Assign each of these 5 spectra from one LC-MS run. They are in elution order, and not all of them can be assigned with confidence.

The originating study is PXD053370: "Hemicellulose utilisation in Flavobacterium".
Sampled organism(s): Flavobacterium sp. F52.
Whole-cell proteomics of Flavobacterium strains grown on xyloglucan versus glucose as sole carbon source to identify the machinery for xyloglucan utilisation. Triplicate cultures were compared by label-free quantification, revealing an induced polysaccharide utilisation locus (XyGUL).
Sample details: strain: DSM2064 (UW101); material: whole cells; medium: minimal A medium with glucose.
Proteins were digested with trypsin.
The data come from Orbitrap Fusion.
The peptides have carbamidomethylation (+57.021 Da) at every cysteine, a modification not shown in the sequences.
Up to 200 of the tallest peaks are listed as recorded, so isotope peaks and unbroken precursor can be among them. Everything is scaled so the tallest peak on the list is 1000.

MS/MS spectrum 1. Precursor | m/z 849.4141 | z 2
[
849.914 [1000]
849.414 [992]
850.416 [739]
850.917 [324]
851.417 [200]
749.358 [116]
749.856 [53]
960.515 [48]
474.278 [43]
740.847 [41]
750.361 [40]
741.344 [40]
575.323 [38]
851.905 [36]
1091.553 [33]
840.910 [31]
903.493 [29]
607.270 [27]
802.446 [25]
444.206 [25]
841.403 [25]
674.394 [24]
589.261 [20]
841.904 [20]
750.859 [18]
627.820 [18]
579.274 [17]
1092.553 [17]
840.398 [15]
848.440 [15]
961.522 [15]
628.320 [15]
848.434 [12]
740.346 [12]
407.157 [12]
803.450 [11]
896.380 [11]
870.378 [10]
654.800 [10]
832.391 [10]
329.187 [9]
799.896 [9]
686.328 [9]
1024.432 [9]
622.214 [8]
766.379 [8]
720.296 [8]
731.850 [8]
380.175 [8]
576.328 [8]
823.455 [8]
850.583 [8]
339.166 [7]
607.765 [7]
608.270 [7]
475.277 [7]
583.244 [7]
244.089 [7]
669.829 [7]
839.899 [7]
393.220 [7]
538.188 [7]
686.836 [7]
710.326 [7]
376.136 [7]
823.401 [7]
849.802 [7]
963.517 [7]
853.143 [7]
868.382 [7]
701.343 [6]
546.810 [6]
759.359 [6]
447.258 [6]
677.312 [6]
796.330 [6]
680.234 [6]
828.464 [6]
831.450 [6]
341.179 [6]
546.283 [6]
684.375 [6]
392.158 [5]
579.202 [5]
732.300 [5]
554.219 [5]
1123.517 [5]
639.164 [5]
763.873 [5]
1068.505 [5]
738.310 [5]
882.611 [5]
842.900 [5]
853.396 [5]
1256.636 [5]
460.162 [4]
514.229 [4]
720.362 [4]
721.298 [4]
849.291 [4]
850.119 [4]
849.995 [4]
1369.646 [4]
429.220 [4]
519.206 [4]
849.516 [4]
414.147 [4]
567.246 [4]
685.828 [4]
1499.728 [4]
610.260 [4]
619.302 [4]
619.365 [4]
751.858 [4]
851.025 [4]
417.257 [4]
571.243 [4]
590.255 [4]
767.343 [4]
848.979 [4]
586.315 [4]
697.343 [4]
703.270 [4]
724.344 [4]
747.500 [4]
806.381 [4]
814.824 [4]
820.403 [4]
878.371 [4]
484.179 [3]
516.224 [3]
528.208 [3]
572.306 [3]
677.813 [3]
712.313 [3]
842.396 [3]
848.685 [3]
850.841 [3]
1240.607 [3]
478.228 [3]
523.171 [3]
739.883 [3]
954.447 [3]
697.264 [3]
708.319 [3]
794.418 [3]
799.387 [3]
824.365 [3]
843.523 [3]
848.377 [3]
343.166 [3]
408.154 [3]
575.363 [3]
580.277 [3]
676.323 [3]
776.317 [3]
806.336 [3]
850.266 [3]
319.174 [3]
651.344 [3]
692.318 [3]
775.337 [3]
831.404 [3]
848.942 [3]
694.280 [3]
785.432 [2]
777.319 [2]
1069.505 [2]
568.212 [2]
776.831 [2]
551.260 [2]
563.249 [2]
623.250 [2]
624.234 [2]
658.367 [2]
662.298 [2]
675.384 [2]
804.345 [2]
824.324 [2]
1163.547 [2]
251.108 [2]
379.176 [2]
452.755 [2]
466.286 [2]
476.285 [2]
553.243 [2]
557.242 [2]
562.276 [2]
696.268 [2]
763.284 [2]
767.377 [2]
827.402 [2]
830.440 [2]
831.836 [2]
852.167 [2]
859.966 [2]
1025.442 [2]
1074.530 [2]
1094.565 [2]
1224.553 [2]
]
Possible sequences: {"TVQDYMGTQVTGGGRK": "70%", "TVQDYMGTQVTGNRK": "20%"}
More than one peptide fits the precursor and some of the fragments.
Fragment ions, taking the likeliest candidate: b3+ (329.187), y8-NH3++ (393.220), int QDY (407.157), y4+ (417.257), b4+ (444.206), y5+ (474.278), y5+ M+1 (475.277), y5+ M+2 (476.285), y11++ (546.283), y6+ (575.323), y6+ M+1 (576.328), a5+ (579.274), a5+ M+1 (580.277), b5-H2O+ (589.261), b5-NH3+ (590.255), b5+ (607.270), b5+ M+1 (608.270), y12-NH3++ (619.302), y12++ (627.820), y12++ M+1 (628.320), y7+ (674.394), y13-H2O++ (676.323), b6-H2O+ (720.296), b6-H2O+ M+1 (721.298), b6+ (738.310), y14-H2O++ (740.346), y14-NH3++ (740.847), y14-NH3++ M+1 (741.344), y14++ (749.358), y14++ M+1 (749.856), y14++ M+2 (750.361), y14++ M+3 (750.859), b15-H2O++ (767.343), y8-NH3+ (785.432), y8+ (802.446), y8+ M+1 (803.450), parent-H2O++ (840.398), parent-NH3++ (840.910), parent++ (849.414), parent++ M+1 (849.914), a8+ (868.382), b8-H2O+ (878.371), b8+ (896.380), y9+ (903.493), y10+ (960.515), y10+ M+1 (961.522), b9+ (1024.432), b9+ M+1 (1025.442), y11-NH3+ (1074.530), y11+ (1091.553), y11+ M+1 (1092.553), b10+ (1123.517), b11+ (1224.553), y13+ (1369.646)

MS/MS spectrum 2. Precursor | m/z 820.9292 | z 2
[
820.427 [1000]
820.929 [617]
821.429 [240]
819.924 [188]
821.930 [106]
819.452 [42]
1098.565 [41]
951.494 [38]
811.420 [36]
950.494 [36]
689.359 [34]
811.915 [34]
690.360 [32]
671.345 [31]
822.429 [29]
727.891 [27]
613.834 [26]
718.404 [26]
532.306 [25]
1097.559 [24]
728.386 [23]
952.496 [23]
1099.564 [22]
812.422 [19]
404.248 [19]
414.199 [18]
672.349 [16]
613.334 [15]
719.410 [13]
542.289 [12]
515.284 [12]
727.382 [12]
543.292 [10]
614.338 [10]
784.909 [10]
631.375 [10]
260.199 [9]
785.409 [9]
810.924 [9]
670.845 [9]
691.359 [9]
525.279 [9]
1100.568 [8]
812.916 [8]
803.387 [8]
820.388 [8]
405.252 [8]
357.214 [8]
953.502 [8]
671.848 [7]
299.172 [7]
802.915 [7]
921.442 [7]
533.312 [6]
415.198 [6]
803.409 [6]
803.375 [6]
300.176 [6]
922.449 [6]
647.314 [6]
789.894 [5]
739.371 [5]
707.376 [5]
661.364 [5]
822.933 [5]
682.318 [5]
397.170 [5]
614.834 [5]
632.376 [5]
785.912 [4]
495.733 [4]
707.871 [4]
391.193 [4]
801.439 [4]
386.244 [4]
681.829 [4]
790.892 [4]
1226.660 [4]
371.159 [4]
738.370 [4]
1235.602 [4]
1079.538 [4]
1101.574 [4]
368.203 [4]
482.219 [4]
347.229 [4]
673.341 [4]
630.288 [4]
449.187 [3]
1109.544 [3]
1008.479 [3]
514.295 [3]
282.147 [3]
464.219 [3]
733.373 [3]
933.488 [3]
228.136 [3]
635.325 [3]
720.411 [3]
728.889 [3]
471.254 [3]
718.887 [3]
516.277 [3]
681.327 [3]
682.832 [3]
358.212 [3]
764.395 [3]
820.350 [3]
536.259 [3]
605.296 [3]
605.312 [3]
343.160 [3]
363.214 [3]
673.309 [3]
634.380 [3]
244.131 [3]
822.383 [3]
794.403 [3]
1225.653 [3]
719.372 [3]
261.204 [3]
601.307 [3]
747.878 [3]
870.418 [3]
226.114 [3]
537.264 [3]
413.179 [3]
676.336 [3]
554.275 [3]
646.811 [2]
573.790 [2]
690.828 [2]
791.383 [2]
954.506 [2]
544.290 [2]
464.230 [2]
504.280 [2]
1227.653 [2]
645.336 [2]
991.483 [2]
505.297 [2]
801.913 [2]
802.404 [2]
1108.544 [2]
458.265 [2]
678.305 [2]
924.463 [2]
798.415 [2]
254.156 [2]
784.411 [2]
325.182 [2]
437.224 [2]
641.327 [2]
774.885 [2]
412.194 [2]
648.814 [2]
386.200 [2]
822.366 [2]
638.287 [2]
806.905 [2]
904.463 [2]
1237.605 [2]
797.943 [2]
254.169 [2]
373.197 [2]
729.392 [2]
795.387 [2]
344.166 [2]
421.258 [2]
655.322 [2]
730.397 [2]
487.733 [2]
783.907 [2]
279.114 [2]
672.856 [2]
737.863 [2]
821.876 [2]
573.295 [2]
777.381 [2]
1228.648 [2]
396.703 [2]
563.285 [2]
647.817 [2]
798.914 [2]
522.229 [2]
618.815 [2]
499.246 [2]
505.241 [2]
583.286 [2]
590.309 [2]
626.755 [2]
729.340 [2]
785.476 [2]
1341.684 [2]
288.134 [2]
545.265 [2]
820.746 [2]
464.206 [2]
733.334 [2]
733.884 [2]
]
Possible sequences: unknown
Some peaks fit a peptide that may have been co-isolated: ANLDKFMTSVQGSIK/2 at m/z 819.92, with y2+ (260.199), b3+ (299.172), y3+ (347.229), y4+ (404.248), b4+ (414.199), y5+ (532.306), b5+ (542.289), y6+ (631.375), b6+ (689.359), y7+ (718.404), y8+ (819.452), y9+ (950.494), b9+ (1008.479), y10+ (1097.559), y11+ (1225.653), b11+ (1235.602)

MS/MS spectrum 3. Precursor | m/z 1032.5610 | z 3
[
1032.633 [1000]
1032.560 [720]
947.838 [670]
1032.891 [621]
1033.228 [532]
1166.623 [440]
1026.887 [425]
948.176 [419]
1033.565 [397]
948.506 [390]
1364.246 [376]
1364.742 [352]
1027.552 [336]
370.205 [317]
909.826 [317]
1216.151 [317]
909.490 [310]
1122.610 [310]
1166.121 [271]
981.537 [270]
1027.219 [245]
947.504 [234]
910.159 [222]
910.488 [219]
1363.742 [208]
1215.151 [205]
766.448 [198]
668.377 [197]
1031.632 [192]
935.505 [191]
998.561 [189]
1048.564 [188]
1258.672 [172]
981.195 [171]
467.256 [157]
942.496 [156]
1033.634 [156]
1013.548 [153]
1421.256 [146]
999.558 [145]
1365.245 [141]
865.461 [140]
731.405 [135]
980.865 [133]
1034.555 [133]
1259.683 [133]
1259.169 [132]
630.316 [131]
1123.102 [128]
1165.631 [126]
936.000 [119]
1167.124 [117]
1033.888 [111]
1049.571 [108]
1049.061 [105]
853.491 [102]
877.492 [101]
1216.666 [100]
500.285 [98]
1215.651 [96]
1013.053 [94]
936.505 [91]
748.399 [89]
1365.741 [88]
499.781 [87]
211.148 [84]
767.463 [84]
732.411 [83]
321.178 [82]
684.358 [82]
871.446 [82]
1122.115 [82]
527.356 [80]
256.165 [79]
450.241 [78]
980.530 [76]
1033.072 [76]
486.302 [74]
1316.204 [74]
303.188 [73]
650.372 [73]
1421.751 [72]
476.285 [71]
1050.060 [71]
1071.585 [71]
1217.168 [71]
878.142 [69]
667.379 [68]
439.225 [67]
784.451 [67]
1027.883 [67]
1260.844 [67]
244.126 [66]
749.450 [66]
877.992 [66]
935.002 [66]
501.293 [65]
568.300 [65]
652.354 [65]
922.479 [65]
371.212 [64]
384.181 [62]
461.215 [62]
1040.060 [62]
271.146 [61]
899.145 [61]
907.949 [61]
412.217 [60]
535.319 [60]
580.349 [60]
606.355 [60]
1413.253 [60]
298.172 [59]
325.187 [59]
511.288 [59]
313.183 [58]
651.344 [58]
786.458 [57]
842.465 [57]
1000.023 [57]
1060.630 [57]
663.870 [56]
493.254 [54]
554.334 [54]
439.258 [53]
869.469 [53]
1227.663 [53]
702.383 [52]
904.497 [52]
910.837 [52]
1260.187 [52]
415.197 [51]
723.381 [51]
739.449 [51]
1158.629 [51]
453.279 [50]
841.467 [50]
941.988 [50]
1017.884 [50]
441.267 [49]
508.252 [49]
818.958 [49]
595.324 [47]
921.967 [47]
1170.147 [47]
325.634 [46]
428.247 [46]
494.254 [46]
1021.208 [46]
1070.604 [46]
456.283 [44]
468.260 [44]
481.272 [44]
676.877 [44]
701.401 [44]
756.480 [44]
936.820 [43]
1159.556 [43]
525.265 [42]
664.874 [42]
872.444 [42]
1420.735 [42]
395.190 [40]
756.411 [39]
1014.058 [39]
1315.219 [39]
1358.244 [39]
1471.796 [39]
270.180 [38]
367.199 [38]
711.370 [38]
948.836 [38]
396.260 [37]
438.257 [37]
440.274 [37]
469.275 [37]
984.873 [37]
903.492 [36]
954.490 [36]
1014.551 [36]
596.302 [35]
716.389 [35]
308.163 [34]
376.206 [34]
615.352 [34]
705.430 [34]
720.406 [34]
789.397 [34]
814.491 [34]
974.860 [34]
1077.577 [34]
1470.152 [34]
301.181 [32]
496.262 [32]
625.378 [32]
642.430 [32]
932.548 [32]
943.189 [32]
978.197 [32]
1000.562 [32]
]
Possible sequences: unassigned

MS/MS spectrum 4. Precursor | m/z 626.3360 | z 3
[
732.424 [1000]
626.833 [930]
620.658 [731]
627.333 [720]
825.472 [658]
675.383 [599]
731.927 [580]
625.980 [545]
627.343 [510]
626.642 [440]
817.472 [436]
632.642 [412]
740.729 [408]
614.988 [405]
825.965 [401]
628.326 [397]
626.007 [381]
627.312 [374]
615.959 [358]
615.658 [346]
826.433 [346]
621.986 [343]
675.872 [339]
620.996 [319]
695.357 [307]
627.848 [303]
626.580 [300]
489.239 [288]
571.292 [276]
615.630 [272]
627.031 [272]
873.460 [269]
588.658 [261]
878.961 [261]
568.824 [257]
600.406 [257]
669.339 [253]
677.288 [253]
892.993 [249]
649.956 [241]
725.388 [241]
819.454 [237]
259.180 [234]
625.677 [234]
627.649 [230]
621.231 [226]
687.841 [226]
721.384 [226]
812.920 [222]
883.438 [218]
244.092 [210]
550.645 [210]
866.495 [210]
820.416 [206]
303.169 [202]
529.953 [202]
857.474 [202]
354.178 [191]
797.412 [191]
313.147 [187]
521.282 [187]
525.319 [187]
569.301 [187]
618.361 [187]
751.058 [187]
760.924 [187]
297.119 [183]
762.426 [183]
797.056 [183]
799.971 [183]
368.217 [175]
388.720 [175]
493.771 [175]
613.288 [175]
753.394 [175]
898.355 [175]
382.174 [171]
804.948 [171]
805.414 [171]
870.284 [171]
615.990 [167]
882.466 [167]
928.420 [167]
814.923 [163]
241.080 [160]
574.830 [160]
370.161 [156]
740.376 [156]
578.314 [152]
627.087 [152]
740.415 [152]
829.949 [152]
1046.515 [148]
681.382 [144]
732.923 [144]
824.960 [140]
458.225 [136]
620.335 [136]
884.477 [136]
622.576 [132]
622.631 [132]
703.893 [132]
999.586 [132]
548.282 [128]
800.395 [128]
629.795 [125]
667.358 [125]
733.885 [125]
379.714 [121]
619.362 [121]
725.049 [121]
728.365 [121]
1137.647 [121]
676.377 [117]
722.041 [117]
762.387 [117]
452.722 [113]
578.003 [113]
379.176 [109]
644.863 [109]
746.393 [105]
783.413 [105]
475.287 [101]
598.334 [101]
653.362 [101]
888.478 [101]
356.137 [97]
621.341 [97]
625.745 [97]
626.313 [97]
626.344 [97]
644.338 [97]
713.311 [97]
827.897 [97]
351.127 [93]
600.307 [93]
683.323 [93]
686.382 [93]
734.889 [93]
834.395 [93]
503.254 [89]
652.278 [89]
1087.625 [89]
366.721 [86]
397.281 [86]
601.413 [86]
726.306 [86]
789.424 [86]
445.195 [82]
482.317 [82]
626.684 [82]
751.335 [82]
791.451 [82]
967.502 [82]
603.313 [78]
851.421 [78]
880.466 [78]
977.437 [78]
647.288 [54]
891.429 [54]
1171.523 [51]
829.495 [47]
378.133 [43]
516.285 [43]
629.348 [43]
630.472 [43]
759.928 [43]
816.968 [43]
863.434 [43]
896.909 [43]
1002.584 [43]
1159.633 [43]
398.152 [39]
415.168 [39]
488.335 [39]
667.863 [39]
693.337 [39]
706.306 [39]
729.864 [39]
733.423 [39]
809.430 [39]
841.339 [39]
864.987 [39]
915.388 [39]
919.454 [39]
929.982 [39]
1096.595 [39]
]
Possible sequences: {"NNWLNVHGLNDINLLK": "70%", "something else": "30%"}
Fragment ions: b3-NH3+ (398.152), b3+ (415.168), y10++ (568.824), y5+ (600.406), y5+ M+1 (601.413), y11++ (618.361), parent-H2O+++ (620.335), parent-NH3+++ (620.658), parent-NH3+++ M+1 (620.996), parent+++ (626.344), parent+++ M+1 (626.684), y12++ (675.383), y13++ (731.927), y13++ M+1 (732.424), y13++ M+2 (732.923), y13++ M+3 (733.423), b14-H2O++ (800.395), y14++ (824.960), y7+ (829.495), y15-NH3++ (873.460), y9+ (999.586)

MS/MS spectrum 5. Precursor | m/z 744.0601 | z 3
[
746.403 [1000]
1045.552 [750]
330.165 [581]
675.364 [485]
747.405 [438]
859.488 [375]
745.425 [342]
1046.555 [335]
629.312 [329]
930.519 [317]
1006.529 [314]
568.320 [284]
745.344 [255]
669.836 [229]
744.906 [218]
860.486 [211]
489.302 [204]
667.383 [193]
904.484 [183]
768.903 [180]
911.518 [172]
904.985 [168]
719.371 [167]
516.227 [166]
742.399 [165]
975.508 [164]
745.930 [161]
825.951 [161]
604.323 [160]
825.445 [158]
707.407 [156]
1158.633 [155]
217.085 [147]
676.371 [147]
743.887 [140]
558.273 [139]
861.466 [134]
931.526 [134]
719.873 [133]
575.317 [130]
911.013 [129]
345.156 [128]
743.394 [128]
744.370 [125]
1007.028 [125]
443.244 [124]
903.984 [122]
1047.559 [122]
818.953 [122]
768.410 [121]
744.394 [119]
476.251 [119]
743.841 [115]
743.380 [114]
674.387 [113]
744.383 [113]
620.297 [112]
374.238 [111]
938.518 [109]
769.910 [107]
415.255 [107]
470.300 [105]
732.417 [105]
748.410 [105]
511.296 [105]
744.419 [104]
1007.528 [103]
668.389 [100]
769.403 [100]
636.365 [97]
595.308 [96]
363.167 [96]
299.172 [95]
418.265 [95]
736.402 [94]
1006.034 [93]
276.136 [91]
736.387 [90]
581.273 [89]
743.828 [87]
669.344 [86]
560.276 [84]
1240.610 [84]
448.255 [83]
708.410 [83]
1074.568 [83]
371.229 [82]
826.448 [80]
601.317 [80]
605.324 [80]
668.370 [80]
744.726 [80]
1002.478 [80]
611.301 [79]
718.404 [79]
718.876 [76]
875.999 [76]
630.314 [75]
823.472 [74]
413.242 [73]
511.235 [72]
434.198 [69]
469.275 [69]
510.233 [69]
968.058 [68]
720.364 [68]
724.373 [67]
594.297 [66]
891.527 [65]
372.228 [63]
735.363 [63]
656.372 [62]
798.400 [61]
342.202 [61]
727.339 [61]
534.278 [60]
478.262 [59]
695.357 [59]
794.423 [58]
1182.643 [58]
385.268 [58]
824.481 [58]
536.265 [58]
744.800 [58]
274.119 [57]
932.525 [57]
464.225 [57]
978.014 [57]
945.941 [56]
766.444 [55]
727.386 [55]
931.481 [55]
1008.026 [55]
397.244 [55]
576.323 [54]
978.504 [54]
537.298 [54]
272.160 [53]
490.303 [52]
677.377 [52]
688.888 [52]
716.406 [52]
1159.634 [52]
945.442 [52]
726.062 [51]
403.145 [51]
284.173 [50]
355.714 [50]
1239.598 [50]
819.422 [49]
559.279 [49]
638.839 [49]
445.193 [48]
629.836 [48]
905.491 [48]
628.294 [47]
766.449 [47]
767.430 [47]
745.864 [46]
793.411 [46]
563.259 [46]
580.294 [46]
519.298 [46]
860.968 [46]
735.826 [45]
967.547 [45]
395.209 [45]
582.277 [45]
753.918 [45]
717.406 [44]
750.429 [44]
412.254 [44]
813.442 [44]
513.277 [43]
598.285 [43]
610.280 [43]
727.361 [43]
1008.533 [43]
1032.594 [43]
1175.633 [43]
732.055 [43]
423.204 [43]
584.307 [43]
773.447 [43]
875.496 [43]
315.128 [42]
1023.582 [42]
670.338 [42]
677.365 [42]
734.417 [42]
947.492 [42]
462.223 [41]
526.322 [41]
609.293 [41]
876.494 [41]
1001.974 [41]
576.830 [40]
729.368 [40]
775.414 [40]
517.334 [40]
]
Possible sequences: unknown
Some peaks fit a peptide that may have been co-isolated: SELIDAIAADAGITK/2 at m/z 744.40, with b3+ (330.165), y4+ (418.265), y5+ (489.302), b5+ (558.273), b6+ (629.312), y7+ (675.364), b7+ (742.399), y8+ (746.403), y9+ (859.488), y10+ (930.519), y11+ (1045.552), y12+ (1158.633)